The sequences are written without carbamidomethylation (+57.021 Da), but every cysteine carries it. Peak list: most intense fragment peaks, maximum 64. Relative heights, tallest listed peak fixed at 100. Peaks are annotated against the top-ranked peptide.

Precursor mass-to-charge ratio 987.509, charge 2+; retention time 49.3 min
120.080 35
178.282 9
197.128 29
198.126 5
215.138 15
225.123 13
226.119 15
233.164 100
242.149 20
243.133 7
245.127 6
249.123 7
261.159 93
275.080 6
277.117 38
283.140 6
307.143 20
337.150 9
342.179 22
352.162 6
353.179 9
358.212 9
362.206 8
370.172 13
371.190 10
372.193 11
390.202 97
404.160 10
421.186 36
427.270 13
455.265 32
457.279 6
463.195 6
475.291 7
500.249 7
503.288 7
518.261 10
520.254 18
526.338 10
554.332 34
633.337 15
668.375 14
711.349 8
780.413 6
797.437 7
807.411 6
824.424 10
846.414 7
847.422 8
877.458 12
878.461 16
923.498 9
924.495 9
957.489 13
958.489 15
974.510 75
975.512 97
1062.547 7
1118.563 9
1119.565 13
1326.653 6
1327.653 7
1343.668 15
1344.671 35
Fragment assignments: 307.14 = y2 | 421.19 = y3 | 520.25 = y4 | 633.34 = y5 | 780.41 = y6 | 877.46 = y7 | 974.51 = y8 | 1118.56 = y10 | 1343.67 = y12 | 261.16 = b2 | 390.20 = b3 | 503.29 = b4 | 404.16 = y3-NH3 | 957.49 = y8-NH3 | 1326.65 = y12-NH3 | 372.19 = b3-H2O | 233.16 = a2 | 362.21 = a3 | 475.29 = a4 | 215.14 = int(EI-CO) | 225.12 = int(EI-H2O) | 226.12 = int(QP) | 242.15 = int(IQ) | 243.13 = int(EI) | 245.13 = int(PF) | 249.12 = int(FE-CO) | 275.08 = int(NC) | 277.12 = int(FE) | 283.14 = int(PQG) | 342.18 = int(PPF) | 353.18 = int(EIQ-H2O) | 358.21 = int(PFL) | 370.17 = int(PQGS) | 371.19 = int(EIQ) | 455.27 = int(PPFL) | 457.28 = int(PFLV) | 518.26 = int(FEIQ) | 554.33 = int(PPFLV) | 668.38 = int(PPFLVN) | 120.08 = Imm-F | 958.49 = y8-NH3 iso1 | 1119.57 = y10 iso1 | 1327.65 = y12-NH3 iso1
Proposed sequence: LFEIQPQGSPPFLVNCK
Posterior probability: 99%
Monoisotopic mass: 1973.0081 Da
Bonds covered: 12 of 16
Protein match: Angiopoietin-related protein 4 (ANGPTL4, Q9BY76)
Protein positions: 201-217
Taxon: Homo sapiens
Neutral mass: 1973.003 Da

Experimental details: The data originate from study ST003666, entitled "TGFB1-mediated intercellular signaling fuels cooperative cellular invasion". The analysed material came from Homo sapiens. Sample details: material: conditioned medium; strain: follower subpopulation. Enzymatic digestion was performed using trypsin. Precursors were fragmented using HCD; instrument: Thermo Orbitrap Fusion Lumos Tribrid.